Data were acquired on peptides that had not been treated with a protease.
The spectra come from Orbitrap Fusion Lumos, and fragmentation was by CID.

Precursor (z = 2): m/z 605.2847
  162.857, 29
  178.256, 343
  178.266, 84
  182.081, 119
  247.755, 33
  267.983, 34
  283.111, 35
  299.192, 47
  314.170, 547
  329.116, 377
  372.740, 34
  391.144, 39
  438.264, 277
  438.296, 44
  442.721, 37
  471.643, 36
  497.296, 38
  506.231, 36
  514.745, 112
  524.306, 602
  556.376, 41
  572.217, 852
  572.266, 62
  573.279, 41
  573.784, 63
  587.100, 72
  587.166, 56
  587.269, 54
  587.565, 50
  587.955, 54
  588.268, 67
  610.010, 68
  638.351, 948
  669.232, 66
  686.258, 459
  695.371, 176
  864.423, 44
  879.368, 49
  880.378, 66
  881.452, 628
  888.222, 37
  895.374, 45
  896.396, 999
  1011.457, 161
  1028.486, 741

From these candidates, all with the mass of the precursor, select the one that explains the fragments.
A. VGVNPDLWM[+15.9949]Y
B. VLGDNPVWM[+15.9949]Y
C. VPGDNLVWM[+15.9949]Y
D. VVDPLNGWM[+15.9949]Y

Candidate D. Ion matches (b and y): 5 for A, 5 for B, 5 for C and 11 for D.

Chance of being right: 0.99
Ions assigned: 896.396 is y(7); 638.351 is b(6); 572.217 is y(4); 1028.486 is b(9); 881.452 is b(8); 524.306 is b(5); 314.170 is b(3); 686.258 is y(5); 329.116 is y(2); 695.371 is b(7); 1011.457 is b(9)-NH3; 182.081 is y(1); 669.232 is y(5)-NH3; 879.368 is y(7)-NH3; 864.423 is b(8)-NH3; 391.144 is int. GWM[+15.9949]